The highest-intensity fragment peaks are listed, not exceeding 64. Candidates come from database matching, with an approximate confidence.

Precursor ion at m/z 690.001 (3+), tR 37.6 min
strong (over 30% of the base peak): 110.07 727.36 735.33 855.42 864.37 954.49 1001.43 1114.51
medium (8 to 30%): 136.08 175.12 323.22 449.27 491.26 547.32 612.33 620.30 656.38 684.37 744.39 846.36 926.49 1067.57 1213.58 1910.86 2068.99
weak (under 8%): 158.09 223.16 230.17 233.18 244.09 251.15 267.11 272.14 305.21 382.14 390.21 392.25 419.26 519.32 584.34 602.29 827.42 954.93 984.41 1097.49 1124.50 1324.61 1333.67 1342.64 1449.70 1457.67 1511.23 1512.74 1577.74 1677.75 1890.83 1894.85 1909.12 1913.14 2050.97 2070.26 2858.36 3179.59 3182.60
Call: [TMTpro]-SGYDQVLHEDETTNR
Posterior probability: 0.99
Next best: nothing close
Modifications: a TMTpro tag on the N-terminus
Chemical formula: C80[13C]7H135N23[15N]2O33
Bonds covered: 13 of 14
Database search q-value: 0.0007
Protein match: Guanine nucleotide-binding protein G(o) subunit alpha (Gnao1, P59215)
Neutral mass: 2066.981 Da
Peptide ends: one end was not made by the enzyme
Labelled peaks: 1001.43 -> y8; 855.42 -> b5; 110.07 -> Imm-H; 864.37 -> y7; 727.36 -> b4; 1114.51 -> y9; 954.49 -> b6; 735.33 -> y6; 612.33 -> b3; 620.30 -> y5; 1067.57 -> b7; 175.12 -> y1; 449.27 -> b2; 1213.58 -> y10; 491.26 -> y4; 846.36 -> y7-H2O; 136.08 -> Imm-Y; 926.49 -> a6; 1324.61 -> y11-NH3; 827.42 -> a5; 984.41 -> y8-NH3; 251.15 -> int LH; 267.11 -> int HE; 392.25 -> b1; 244.09 -> int DQ; 1097.49 -> y9-NH3; 584.34 -> a3; 305.21 -> tag ion; 1333.67 -> b9; 272.14 -> y2-NH3; 1577.74 -> b11; 602.29 -> y5-H2O; 382.14 -> int HED; 158.09 -> y1-NH3; 223.16 -> int LH-CO; 390.21 -> y3

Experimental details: Taxon: Rattus norvegicus. Sample details: material: hippocampus; time: aged (70 weeks old at start); tmt mix: ethanol gavage and water gavage rats; fraction: 6. Proteins were cut into peptides with trypsin. What were the spectra measured on? Q Exactive HF.